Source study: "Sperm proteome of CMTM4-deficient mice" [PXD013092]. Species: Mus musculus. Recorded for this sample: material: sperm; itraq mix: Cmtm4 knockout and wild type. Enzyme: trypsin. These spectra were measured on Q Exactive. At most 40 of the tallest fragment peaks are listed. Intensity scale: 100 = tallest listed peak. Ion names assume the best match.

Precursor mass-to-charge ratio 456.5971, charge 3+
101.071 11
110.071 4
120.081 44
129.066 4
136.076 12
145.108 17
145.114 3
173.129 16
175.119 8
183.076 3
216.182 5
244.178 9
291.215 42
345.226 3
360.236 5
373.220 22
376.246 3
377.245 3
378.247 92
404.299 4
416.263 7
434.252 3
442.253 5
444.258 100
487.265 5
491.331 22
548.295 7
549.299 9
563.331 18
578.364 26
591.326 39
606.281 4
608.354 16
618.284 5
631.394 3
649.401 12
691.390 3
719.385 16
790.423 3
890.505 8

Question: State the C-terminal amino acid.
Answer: It is lysine (K).

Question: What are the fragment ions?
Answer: 291.215 -> y1 +K(itraq4), 378.247 -> y2 +S, 491.331 -> y3 +L, 578.364 -> y4 +S, 649.401 -> y5 +A, 244.178 -> b1 +(itraq4)-V, 373.220 -> b2 +E, 444.258 -> b3 +A, 591.326 -> b4 +F, 719.385 -> b5 +Q, 790.423 -> b6 +A, 360.236 -> y2-H2O, 631.394 -> y5-H2O, 216.182 -> a1, 345.226 -> a2, 416.263 -> a3, 563.331 -> a4, 691.390 -> a5, 101.071 -> imm(Q), 120.081 -> imm(F), 145.108 -> cleaved tag

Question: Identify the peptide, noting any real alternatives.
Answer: (itraq4)-VEAFQASLSK(itraq4)
Match probability: 99%

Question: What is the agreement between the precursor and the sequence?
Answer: Expected m/z 456.5973; deviation -0.4 ppm.

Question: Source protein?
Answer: Phosphoglycerate kinase 2 (Pgk2, P09041), residues 147 to 156.